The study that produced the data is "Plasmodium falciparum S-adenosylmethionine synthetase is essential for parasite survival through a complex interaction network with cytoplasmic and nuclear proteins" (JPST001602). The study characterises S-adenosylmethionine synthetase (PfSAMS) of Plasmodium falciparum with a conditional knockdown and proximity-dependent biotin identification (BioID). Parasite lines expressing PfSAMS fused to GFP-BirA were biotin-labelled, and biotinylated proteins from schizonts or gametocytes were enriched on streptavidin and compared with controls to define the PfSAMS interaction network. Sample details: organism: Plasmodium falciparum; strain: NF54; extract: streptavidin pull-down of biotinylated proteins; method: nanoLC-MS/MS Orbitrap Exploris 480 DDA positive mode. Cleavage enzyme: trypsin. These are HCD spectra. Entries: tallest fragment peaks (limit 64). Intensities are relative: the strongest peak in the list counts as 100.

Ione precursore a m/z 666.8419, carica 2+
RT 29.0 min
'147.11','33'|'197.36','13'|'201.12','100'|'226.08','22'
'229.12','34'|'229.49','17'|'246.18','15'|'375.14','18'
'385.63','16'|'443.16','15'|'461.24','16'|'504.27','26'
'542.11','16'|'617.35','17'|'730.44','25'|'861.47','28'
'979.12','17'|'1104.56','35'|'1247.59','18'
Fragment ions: y1+ at 147.11, y2+ at 246.18, y4+ at 504.27, y5+ at 617.35, y6+ at 730.44, y7+ at 861.47, y9+ at 1104.56, b2+ at 229.12, a2+ at 201.12, NEM internal at 375.14
First choice: VENEMLLEEVK
Estimated confidence: confident, 99%
Elemental formula: C57H97N13O21S
Calculated mass: 1331.6643 Da
Share of listed intensity explained: 69%
Bonds covered: 7 of 10
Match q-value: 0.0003
Order not fixed by the main ion series: V1-E2, N3-E4